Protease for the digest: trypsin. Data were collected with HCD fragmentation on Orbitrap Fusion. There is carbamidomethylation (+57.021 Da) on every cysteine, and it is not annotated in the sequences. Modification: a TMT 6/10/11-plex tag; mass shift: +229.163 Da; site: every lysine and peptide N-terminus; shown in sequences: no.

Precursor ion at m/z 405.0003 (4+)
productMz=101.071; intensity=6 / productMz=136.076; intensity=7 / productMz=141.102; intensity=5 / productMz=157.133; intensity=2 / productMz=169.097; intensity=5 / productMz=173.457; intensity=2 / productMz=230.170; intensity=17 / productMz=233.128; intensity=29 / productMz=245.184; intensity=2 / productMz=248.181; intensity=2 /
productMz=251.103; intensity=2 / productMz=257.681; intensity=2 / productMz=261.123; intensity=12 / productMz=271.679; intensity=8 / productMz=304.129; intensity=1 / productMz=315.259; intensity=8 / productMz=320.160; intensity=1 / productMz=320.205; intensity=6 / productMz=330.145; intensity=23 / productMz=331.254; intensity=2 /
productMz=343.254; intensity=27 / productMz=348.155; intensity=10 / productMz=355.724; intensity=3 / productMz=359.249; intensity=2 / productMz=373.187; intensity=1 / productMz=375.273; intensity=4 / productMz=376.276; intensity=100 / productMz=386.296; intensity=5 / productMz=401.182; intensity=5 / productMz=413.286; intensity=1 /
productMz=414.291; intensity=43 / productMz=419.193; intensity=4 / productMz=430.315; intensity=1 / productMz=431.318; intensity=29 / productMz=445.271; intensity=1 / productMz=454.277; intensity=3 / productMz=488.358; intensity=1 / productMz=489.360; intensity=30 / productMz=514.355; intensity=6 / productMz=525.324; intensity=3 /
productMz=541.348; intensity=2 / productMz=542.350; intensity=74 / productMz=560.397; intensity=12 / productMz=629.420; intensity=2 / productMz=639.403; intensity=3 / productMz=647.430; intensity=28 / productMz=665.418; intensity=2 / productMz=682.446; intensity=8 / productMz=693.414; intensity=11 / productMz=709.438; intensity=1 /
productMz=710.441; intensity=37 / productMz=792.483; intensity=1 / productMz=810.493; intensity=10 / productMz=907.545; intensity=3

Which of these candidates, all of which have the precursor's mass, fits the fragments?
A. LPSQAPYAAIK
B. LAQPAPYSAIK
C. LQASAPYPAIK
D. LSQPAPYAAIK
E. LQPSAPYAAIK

Selected: B, LAQPAPYSAIK. For the b and y ions, the match counts are 5 for A, 13 for B, 6 for C, 5 for D and 5 for E.

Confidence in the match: firm
Matched peaks: 101.071 is Q immonium | 136.076 is Y immonium | 141.102 is internal-PA-CO | 169.097 is internal-PA | 230.170 is cleaved tag | 233.128 is internal-PY-CO | 245.184 is y(2)++ | 251.103 is internal-YS | 261.123 is internal-PY | 315.259 is a(1) | 330.145 is internal-PYS-H2O | 343.254 is b(1) | 348.155 is internal-PYS | 359.249 is y(1)-NH3 | 376.276 is y(1) | 386.296 is a(2) | 414.291 is b(2) | 419.193 is internal-APYS | 445.271 is y(6)-H2O++ | 454.277 is y(6)++ | 489.360 is y(2) | 514.355 is a(3) | 525.324 is b(3)-NH3 | 542.350 is b(3) | 560.397 is y(3) | 629.420 is y(4)-H2O | 639.403 is b(4) | 647.430 is y(4) | 682.446 is a(5) | 693.414 is b(5)-NH3 | 710.441 is b(5) | 792.483 is y(5)-H2O | 810.493 is y(5) | 907.545 is y(6)